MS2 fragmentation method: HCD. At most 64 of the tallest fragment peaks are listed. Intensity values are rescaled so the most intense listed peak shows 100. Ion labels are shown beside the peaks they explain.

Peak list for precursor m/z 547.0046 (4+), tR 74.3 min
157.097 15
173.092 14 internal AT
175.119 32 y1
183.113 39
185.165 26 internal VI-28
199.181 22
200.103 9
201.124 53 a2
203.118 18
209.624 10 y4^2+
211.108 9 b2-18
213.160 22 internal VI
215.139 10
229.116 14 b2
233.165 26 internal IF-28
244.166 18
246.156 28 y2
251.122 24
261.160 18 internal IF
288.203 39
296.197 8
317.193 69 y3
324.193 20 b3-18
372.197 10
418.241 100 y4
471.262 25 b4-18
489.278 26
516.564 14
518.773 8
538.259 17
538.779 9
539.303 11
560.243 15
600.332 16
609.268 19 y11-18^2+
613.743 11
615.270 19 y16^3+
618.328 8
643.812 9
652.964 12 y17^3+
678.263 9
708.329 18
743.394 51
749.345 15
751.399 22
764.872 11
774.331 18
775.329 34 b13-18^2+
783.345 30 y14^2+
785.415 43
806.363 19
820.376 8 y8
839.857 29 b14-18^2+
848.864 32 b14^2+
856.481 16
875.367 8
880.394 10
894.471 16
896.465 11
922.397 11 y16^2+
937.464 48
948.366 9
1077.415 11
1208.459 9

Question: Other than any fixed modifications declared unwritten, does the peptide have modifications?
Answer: No.

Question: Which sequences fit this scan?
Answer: EVIFMSDKYHDSDEATAAR - 0.99

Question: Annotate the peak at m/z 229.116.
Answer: m/z: 229.116 | Ion: b2 | Description: the first 2 residues (EV), charge 1+